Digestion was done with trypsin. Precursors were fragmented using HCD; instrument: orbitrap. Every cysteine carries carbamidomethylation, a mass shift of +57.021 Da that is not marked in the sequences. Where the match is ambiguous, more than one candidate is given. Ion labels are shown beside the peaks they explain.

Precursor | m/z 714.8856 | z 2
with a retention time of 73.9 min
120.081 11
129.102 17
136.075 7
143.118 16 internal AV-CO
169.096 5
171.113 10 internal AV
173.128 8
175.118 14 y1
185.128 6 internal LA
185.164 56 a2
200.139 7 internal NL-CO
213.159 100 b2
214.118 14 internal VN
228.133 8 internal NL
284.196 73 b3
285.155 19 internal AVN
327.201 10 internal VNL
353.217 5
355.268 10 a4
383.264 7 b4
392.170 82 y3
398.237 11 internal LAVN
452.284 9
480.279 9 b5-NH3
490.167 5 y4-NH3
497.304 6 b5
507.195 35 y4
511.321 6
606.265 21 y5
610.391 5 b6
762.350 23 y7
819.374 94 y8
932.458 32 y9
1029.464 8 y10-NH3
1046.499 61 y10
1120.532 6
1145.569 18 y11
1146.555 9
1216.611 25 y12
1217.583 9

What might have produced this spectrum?
VLAVNLGGVVN[Deamidated]GCR (confidence 0.99)